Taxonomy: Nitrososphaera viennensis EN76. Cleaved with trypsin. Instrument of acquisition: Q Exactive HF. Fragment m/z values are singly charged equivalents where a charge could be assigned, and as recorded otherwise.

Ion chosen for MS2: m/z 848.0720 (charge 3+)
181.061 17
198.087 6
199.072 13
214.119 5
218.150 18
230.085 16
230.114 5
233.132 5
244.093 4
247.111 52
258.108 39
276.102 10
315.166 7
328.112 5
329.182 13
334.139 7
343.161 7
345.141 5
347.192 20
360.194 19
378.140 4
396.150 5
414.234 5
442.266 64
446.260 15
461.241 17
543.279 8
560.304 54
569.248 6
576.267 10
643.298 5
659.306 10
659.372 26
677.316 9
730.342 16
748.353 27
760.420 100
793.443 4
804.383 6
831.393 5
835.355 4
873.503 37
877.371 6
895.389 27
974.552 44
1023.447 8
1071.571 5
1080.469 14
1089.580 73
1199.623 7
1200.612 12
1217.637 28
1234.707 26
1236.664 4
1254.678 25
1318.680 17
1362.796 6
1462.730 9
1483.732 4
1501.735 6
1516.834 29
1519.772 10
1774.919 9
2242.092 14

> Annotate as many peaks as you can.
218.15: y2 +AK, 347.19: y3 +E, 446.26: y4 +V, 560.30: y5 +N, 659.37: y6 +V, 760.42: y7 +T, 873.50: y8 +I, 974.55: y9 +T, 1089.58: y10 +D, 1217.64: y11 +Q, 1318.68: y12 +T, 1462.73: y14 +GS, 247.11: b2 +VM[Oxidation], 360.19: b3 +I, 461.24: b4 +T, 576.27: b5 +D, 677.32: b6 +T, 748.35: b7 +A, 895.39: b8 +M[Oxidation], 1023.45: b9 +Q, 1080.47: b10 +G, 329.18: y3-H2O, 543.28: y5-NH3, 1071.57: y10-H2O, 1199.62: y11-H2O, 1200.61: y11-NH3, 1501.74: y15-H2O, 659.31: b6-H2O, 730.34: b7-H2O, 831.39: b8-CH4SO, 877.37: b8-H2O, 214.12: int(VN), 230.11: int(TQ), 244.09: int(QD), 276.10: int(M[Oxidation]Q), 315.17: int(TVN), 343.16: int(NVE), 345.14: int(TQD), 414.23: int(TVNV)

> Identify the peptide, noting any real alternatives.
VM[Oxidation]ITDTAM[Oxidation]QGGSTQDTITVNVEAK
ID confidence: high

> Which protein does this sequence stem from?
Uncharacterized protein (NVIE_016740, A0A060HS03), residues 64 to 87.

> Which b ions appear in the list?
b2, b3, b4, b5, b6, b7, b8, b9 and b10.